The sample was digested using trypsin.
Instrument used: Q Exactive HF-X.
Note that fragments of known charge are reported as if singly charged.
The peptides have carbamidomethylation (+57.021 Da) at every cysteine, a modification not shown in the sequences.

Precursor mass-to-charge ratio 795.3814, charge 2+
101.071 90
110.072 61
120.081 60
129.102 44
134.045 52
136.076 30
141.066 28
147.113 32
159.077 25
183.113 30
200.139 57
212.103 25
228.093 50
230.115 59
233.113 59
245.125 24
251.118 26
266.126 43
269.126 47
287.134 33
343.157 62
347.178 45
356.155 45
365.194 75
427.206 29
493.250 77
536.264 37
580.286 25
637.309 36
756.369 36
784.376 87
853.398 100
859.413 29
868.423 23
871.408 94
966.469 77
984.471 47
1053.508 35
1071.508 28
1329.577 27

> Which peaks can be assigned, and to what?
imm(Q) at 101.071, imm(H) at 110.072, imm(F) at 120.081, y1 at 134.045, internal GT-H2O at 141.066, internal GT at 159.077, a2 at 200.139, internal TQ-H2O at 212.103, internal TQ at 230.115, y2 at 233.113, internal HQ at 266.126, internal GTQ-H2O at 269.126, internal GTQ at 287.134, y3-H2O at 343.157, b3-H2O at 347.178, b3 at 365.194, b8-H2O^2 at 427.206, b4 at 493.250, b10^2 at 536.264, b5 at 580.286, b6 at 637.309, b7 at 784.376, b8-H2O at 853.398, b8 at 871.408, b9-H2O at 966.469, b10-H2O at 1053.508, b10 at 1071.508

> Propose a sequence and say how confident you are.
NLHQSGFSLSGTQVD, high

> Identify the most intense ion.
The peak at m/z 853.398 belongs to b8-H2O, i.e. the first 8 residues (NLHQSGFS), charge 1+ after loss of water.

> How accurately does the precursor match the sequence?
That is an error of +0.1 ppm, since the calculated m/z is 795.3814.

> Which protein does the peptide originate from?
Dihydropyrimidinase-related protein 3 (Dpysl3, Q62952), residues 532 to 546.